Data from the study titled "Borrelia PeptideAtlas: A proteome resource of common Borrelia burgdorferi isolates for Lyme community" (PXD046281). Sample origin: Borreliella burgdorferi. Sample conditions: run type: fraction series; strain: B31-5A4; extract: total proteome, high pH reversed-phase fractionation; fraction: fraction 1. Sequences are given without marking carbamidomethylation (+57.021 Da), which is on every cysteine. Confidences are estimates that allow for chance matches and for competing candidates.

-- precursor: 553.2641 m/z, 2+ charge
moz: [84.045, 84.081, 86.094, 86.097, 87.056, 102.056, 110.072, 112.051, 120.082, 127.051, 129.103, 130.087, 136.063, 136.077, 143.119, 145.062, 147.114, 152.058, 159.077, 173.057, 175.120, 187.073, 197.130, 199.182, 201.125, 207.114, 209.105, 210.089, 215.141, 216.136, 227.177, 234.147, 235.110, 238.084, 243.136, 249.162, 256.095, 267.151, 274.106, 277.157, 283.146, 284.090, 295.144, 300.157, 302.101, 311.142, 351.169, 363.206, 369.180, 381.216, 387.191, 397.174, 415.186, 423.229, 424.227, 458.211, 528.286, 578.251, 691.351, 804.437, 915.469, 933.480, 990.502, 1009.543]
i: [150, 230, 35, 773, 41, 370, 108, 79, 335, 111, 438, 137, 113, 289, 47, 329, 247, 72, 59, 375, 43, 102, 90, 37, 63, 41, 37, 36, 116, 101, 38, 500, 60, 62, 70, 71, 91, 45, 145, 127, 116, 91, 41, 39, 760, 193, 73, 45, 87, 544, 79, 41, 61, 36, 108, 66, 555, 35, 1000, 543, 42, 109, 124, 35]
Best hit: N(+0.98)GEIYFFSK
Probability: 0.99
Elemental formula: C53H72N10O16
Mass error: +0.8 ppm
Intensity explained: 88%
Bonds covered: 8 of 8
Observed mass: 1104.514 Da
Order not shown by the fragments: none
Peak labels: 147.114: y_1; 234.147: y_2; 381.216: y_3; 528.286: y_4; 691.351: y_5; 804.437: y_6; 933.480: y_7; 990.502: y_8; 173.057: b_2; 302.101: b_3; 415.186: b_4; 578.251: b_5; 129.103: y_1-H2O; 130.087: y_1-NH3; 216.136: y_2-H2O; 363.206: y_3-H2O; 915.469: y_7-H2O; 284.090: b_3-H2O; 397.174: b_4-H2O; 145.062: a_2; 274.106: a_3; 387.191: a_4; 159.077: int GE-CO; 187.073: int GE; 207.114: int FS-CO; 215.141: int EI-CO; 235.110: int FS; 243.136: int EI; 249.162: int IY-CO; 267.151: int FF-CO; 277.157: int IY; 283.146: int YF-CO; 295.144: int FF; 300.157: int GEI; 311.142: int YF; 424.227: int IYF; 458.211: int YFF; 84.045: imm E-H2O; 84.081: imm K-NH3; 86.097: imm L/I; 102.056: imm E; 120.082: imm F; 136.077: imm Y